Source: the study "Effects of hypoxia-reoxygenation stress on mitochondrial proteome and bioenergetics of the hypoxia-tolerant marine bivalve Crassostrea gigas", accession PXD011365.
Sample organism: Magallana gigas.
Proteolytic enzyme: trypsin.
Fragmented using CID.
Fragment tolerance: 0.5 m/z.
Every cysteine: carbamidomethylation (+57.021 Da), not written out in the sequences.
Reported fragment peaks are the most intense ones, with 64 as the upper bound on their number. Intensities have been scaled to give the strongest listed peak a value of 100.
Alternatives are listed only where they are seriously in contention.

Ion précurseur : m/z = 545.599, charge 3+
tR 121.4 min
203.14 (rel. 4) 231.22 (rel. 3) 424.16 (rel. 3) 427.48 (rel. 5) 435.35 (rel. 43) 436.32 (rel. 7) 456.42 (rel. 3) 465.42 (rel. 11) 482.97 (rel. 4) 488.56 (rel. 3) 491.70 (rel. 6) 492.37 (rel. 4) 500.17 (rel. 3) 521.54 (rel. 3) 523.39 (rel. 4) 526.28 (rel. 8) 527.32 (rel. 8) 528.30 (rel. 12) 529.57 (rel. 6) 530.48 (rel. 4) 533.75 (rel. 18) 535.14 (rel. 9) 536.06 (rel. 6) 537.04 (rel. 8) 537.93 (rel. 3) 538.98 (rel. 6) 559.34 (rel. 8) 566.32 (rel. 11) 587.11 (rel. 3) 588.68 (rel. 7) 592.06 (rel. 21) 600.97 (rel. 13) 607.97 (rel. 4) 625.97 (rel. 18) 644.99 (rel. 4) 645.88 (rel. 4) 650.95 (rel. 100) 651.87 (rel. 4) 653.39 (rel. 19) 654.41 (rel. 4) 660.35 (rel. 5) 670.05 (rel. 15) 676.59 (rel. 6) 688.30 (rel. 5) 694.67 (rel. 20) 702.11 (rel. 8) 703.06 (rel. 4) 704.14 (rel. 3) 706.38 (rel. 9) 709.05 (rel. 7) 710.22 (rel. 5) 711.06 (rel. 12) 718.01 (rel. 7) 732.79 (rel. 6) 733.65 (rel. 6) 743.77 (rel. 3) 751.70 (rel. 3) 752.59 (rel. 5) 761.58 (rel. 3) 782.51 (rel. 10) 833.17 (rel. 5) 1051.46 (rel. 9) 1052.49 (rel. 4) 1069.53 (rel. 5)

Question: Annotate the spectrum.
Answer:
| m/z | ion |
|---|---|
| 435.35 | y3 |
| 566.32 | y4 |
| 653.39 | y5 |
| 782.51 | y6 |
| 465.42 | y7(2+) |
| 718.01 | y12(2+) |
| 761.58 | y13(2+) |
| 559.34 | b6 |
| 706.38 | b7 |
| 427.48 | b8(2+) |
| 1069.53 | b10 |
| 535.14 | b10(2+) |
| 600.97 | b11(2+) |
| 592.06 | b11-18(2+) |
| 436.32 | y3 iso1 |
| 654.41 | y5 iso1 |

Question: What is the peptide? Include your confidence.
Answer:
#1 ISATSVFFESMPYR [99%]

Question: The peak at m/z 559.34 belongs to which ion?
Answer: The ion b6 accounts for m/z 559.34: the first 6 residues (ISATSV), charge 1+.